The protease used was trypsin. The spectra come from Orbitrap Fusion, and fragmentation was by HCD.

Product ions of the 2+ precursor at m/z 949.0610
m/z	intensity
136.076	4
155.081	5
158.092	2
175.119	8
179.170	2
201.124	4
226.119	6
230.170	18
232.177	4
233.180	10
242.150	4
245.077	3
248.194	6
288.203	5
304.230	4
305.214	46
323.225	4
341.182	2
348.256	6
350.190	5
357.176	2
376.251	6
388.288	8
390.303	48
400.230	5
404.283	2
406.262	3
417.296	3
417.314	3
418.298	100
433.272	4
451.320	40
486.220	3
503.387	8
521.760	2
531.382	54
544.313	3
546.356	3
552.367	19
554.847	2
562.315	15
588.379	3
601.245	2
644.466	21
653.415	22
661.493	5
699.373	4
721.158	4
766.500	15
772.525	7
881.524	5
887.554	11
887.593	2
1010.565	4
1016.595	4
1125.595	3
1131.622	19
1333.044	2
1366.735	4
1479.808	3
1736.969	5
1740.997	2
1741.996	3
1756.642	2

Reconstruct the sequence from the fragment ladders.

Precursor m/z = 949.0610, charge = 2+, neutral mass = 1896.107 Da.

From a start of water plus a proton (19.018), the y ions read from the C-terminal end:
y1 451.320: +432.302 = K(+304.21)
y2 552.367: +101.047 = T
y3 653.415: +101.048 = T
y4 766.500: +113.085 = L/I
y5 881.524: +115.024 = D
y6 1010.565: +129.041 = E
y7 1125.595: +115.030 = D
y9 1366.735: +241.140 = a gap (could be L/I + Q, in either order)
Step from the final y ion to the whole peptide (MH+): 530.38 = tentatively L/I + L/I, after taking off the terminal +304.21

The b series is read from the N-terminus and starts from a proton (1.007):
b1 418.298: +417.291 = L/I with the terminal +304.21
b2 531.382: +113.084 = L/I
b3 644.466: +113.084 = L/I
b4 772.525: +128.059 = Q
b5 887.554: +115.029 = D
b6 1016.595: +129.041 = E
b7 1131.622: +115.027 = D

The peptide (tmtpro)-IILQDEDITTK(tmtpro) is the match, with a theoretical mass of 1896.106 Da. The steps do not tell L from I, so the letters chosen there are not shown by the ladders.

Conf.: 99%
Fragment matches: 242.150 is internal-LQ; 245.077 is internal-DE; 305.214 is intact tag; 357.176 is internal-LQD; 390.303 is a(1); 418.298 is b(1); 451.320 is y(1); 486.220 is internal-LQDE; 503.387 is a(2); 531.382 is b(2); 552.367 is y(2); 644.466 is b(3); 653.415 is y(3); 766.500 is y(4); 772.525 is b(4); 881.524 is y(5); 887.554 is b(5); 1010.565 is y(6); 1016.595 is b(6); 1125.595 is y(7); 1131.622 is b(7); 1366.735 is y(9)